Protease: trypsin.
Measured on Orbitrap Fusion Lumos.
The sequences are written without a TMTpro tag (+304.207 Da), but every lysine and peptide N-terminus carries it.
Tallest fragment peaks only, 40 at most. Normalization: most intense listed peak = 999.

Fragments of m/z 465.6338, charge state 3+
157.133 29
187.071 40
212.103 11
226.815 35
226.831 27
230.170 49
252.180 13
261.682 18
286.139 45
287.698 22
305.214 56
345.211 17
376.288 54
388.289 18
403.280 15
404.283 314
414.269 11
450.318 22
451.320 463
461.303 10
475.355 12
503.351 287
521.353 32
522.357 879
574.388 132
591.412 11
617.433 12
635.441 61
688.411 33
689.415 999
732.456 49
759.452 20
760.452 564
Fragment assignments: 451.32 -> y1, 522.36 -> y2, 261.68 -> y2++, 635.44 -> y3, 404.28 -> b1, 503.35 -> b2, 574.39 -> b3, 689.42 -> b4, 760.45 -> b5, 617.43 -> y3-H2O, 376.29 -> a1, 475.36 -> a2, 732.46 -> a5, 187.07 -> internal AD, 286.14 -> internal VAD, 305.21 -> intact tag
Call: VVADAIAK
Certainty: firm, 99%
Elemental formula: C51[13C]14H113N11[15N]4O17
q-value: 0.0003